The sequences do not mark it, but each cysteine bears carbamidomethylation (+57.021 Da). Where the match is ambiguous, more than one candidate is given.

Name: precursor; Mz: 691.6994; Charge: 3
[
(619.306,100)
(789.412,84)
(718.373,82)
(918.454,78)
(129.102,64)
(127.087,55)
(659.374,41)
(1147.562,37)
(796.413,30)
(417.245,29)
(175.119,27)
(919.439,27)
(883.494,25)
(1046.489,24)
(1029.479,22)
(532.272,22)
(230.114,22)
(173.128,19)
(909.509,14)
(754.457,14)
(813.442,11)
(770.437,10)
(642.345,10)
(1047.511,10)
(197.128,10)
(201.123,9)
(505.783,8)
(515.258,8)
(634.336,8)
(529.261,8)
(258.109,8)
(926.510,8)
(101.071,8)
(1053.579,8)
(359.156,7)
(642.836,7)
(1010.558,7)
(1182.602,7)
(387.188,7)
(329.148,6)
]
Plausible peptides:
1. KVEGDLK[Carbamyl]LTQEAVSDLER - 90%
Elemental formula: C87H149N25O33; Theoretical neutral mass: 2072.0750 Da; Error: +0.7 ppm; Matched intensity: 66%; Cleavages seen: 11 of 17; Source protein: Myosin heavy chain, muscle (ANN_16030, A0ABQ8SHU0); Location: 1627-1644; Organism: Periplaneta americana; Neutral mass: 2072.076 Da; Order taken from the database: K1-D5, T9-Q10, L16-E17
Peak identities:
mz,ion
619.306,y5
789.412,y7
718.373,y6
918.454,y8
1147.562,y10
796.413,b7-NH3
417.245,y3
175.119,y1
1029.479,y9-NH3
532.272,y4
230.114,TQ internal
909.509,b8-NH3
813.442,b7
642.345,b6
505.783,b9-NH3^2+
634.336,b11-NH3^2+
529.261,b5
258.109,QE internal
101.071,immonium Q
359.156,TQE internal
642.836,b11^2+
1010.558,b9-NH3
387.188,EAVS internal
329.148,QEA internal

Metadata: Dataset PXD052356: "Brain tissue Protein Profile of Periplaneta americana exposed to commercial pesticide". Species of origin: Periplaneta americana. Conditions of this sample: material: brain tissue; treatment: commercial pesticide (Laxman Rekha). The protein sample was treated with trypsin for digestion. Note that the data were acquired on Q Exactive with HCD fragmentation.